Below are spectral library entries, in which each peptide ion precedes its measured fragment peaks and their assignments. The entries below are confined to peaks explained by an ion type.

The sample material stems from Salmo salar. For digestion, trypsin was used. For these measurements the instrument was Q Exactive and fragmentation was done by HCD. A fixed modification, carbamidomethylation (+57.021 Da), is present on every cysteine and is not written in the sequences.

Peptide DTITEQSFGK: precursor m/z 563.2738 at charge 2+
[101.072] 120 <immonium Q>
[120.081] 65 <immonium F>
[129.102] 720 <y1-H2O>
[130.086] 317 <y1-NH3>
[147.112] 472 <y1>
[186.123] 112 <y2-H2O>
[187.144] 241 <internal TI-CO>
[189.087] 579 <a2>
[197.128] 103 <internal TI-H2O>
[198.087] 83 <internal QS-H2O>
[199.071] 269 <b2-H2O>
[204.134] 314 <y2>
[215.139] 93 <internal TI>
[216.098] 96 <internal QS>
[217.082] 458 <b2>
[312.155] 236 <b3-H2O>
[351.203] 204 <y3>
[438.234] 324 <y4>
[549.265] 186 <y5-NH3>
[566.289] 107 <y5>
[677.320] 94 <y6-H2O>
[695.335] 332 <y6>
[778.363] 102 <y7-H2O>
[796.381] 1000 <y7>
P(correct): 0.99

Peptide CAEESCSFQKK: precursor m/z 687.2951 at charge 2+
[102.055] 82 <immonium E>
[129.102] 240 <y1-H2O>
[130.087] 105 <y1-NH3>
[133.043] 269 <a1>
[147.113] 246 <y1>
[204.080] 1000 <a2>
[232.075] 481 <b2>
[275.208] 187 <y2>
[361.118] 309 <b3>
[637.360] 138 <y5>
[678.288] 88 <parent-H2O^2+>
[884.424] 270 <y7>
[1013.457] 185 <y8>
[1142.500] 170 <y9>
P(correct): 0.99

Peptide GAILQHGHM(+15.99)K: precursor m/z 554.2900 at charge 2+
[110.071] 273 <immonium H>
[129.103] 389 <y1-H2O>
[147.113] 149 <y1>
[242.149] 1000 <b3>
[266.123] 162 <internal QH>
[294.147] 155 <y2>
[355.234] 213 <b4>
[401.717] 202 <y7-CH4SO^2+>
[424.229] 324 <y4-CH4SO>
[433.716] 244 <y7^2+>
[488.228] 222 <y4>
[522.287] 361 <parent-CH4SO^2+>
[561.289] 425 <y5-CH4SO>
[625.289] 290 <y5>
[866.418] 271 <y7>
P(correct): 0.99

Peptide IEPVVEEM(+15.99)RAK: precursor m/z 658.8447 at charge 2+
[104.053] 173 <immonium M>
[129.102] 222 <y1-H2O>
[130.086] 135 <y1-NH3>
[147.112] 266 <y1>
[215.138] 507 <a2>
[243.133] 304 <b2>
[296.195] 132 <internal PVV>
[439.723] 134 <y7^2+>
[505.783] 407 <y9-CH4SO^2+>
[521.282] 62 <y4>
[528.778] 48 <y9-H2O^2+>
[537.782] 1000 <y9^2+>
[586.327] 57 <y5-CH4SO>
[593.298] 43 <y10-H2O^2+>
[593.796] 45 <y10-NH3^2+>
[626.844] 41 <parent-CH4SO^2+>
[650.323] 65 <y5>
[715.364] 88 <y6-CH4SO>
[779.362] 136 <y6>
[814.437] 174 <y7-CH4SO>
[878.433] 260 <y7>
[1074.552] 132 <y9>
P(correct): 0.99